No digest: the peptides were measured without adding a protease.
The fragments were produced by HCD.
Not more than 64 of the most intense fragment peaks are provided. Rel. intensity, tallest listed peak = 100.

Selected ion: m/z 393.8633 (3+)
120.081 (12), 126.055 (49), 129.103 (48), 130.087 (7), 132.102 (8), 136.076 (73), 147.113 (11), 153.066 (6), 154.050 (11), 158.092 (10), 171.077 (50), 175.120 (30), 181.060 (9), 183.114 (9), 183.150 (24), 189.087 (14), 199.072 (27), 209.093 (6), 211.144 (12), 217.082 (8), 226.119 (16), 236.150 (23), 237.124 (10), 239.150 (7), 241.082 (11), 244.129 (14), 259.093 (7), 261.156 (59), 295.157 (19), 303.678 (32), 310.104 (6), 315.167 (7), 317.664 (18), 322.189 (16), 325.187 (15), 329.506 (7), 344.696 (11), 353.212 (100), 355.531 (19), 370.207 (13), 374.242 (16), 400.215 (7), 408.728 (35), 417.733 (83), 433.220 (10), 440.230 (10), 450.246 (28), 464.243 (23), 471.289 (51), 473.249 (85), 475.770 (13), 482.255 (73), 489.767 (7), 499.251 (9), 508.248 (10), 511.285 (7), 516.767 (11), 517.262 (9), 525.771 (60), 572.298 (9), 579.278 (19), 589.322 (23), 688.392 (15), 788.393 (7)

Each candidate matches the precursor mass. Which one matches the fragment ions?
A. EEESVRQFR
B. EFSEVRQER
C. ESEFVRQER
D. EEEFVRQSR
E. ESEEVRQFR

The answer is E. For the b and y ions, the match counts are 7 for A, 2 for B, 5 for C, 3 for D and 9 for E.

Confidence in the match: 0.99
Fragment assignments: 175.120 = y1; 322.189 = y2; 450.246 = y3; 303.678 = y4++; 353.212 = y5++; 417.733 = y6++; 482.255 = y7++; 525.771 = y8++; 217.082 = b2; 158.092 = y1-NH3; 433.220 = y3-NH3; 589.322 = y4-NH3; 688.392 = y5-NH3; 344.696 = y5-NH3++; 408.728 = y6-H2O++; 473.249 = y7-H2O++; 516.767 = y8-H2O++; 517.262 = y8-NH3++; 199.072 = b2-H2O; 189.087 = a2; 241.082 = int. EE-H2O; 259.093 = int. EE; 120.081 = imm(F)